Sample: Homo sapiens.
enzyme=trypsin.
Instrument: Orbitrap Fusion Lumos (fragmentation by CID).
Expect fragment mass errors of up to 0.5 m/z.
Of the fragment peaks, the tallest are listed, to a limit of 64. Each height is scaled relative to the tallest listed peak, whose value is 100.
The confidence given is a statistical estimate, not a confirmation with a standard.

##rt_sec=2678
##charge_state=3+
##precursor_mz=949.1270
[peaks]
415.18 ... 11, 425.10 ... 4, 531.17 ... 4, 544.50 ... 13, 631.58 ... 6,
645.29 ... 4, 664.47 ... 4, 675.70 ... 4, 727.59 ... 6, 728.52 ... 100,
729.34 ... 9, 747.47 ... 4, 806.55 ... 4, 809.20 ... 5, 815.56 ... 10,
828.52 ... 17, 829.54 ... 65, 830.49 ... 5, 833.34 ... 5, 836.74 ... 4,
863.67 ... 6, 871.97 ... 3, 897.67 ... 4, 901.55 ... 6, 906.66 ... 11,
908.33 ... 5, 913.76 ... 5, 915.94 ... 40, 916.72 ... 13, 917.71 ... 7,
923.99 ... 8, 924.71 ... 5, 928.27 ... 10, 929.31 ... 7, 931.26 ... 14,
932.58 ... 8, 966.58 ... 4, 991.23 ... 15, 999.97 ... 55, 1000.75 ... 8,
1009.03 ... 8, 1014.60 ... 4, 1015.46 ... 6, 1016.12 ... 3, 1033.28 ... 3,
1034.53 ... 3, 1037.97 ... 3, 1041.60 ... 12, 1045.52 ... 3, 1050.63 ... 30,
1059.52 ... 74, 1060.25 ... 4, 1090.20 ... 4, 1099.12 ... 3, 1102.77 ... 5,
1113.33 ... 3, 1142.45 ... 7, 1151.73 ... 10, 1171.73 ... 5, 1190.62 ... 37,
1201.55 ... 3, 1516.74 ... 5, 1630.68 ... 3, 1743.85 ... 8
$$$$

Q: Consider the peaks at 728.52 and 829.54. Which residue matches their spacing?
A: A difference of 101.02 is observed; it matches threonine (T), residue mass 101.05.

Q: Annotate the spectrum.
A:
y6 2+ 415.18
b5 531.17
y3 544.50
y4 631.58
y5 728.52
b7 747.47
b15-H2O 2+ 806.55
b15 2+ 815.56
y14 2+ 828.52
y6 829.54
y6 M+1 830.49
y15-H2O 2+ 897.67
y15 2+ 906.66
b17 2+ 915.94
b19-H2O 2+ 999.97
b19 2+ 1009.03
y17 2+ 1014.60
b10 1034.53
b20 2+ 1059.52
b21-H2O 2+ 1099.12
y9 1102.77
b22 2+ 1151.73
b11 1190.62
b14 1516.74
b16 1743.85

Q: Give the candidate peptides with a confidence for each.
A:
1. (ac)-GSEQSSEAESRPNDLNSSVTPSPAK(tmt) [firm]

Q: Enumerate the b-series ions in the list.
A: b5, b7, b10, b11, b14, b15, b16, b17, b19, b20 and b22.

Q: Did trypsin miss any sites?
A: None present.